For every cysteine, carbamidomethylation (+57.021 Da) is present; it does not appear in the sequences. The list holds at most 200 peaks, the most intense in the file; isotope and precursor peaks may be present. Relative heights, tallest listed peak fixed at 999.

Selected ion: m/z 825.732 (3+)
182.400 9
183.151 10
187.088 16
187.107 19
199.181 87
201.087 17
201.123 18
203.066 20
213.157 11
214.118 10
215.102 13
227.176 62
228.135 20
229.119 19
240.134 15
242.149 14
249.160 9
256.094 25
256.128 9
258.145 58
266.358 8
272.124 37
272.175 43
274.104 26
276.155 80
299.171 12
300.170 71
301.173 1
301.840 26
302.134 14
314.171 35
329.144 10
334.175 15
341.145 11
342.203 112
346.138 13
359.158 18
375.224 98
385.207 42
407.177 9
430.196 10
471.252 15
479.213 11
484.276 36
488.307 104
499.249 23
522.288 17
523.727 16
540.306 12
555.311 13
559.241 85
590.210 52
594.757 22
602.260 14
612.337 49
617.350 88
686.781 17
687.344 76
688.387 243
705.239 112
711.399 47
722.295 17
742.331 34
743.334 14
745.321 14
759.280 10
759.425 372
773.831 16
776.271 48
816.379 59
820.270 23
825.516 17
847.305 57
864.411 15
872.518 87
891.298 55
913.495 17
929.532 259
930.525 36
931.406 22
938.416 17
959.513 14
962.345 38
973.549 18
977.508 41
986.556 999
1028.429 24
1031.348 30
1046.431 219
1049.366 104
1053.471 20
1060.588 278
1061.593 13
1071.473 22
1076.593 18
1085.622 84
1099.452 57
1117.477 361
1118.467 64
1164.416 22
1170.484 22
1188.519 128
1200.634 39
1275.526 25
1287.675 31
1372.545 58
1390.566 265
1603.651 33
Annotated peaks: y2 +EK 276.155, y3 +V 375.224, y4 +L 488.307, y5 +E 617.350, y6 +A 688.387, y7 +A 759.425, y8 +L 872.518, y9 +G 929.532, y10 +G 986.556, y11 +V 1085.622, y12 +D 1200.634, y13 +S 1287.675, b2 +LL 227.176, b3 +D 342.203, b5 +PT 540.306, b6 +M(ox) 687.344, b7 +E 816.379, b8 +D 931.406, b9 +N(deam) 1046.431, b10 +A 1117.477, b11 +A 1188.519, b12 +S 1275.526, b13 +D 1390.566, y2-H2O 258.145, y5-H2O++ 300.170, b5-H2O 522.288, b9-H2O 1028.429, b10-CH4SO 1053.471, b10-H2O 1099.452, b11-H2O 1170.484, b13-H2O 1372.545, a2 199.181, internal DV-CO 187.107, internal AE 201.087, internal LD-CO 201.123, internal SD 203.066, internal LV 213.157, internal VGG 214.118, internal DV 215.102, internal GGL 228.135, internal LD 229.119, internal GLA 242.149, internal ASD-H2O 256.094, internal DVG 272.124, internal ASD 274.104, internal GGLA 299.171, internal SDV 302.134, internal AEL 314.171, internal DVGG 329.144, internal SDVG 359.158, internal LAAE 385.207, internal PTM(ox)ED 590.210, internal PTM(ox)EDN(deam) 705.239
Possible sequences: {"LLDPTM(ox)EDN(deam)AASDVGGLAAELVEK": "very strong, 99%"}
Theoretical neutral mass: 2474.1734 Da
Bonds covered: 20 of 23
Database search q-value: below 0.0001
Protein: Importin N-terminal domain-containing protein (SMACR_04697, A0A8S8ZN91)
Position in protein: 749-772
Order not fixed by the main ion series: P4-T5, E23-K24

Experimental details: Sample organism: Sordaria macrospora. The proteins were cleaved with trypsin.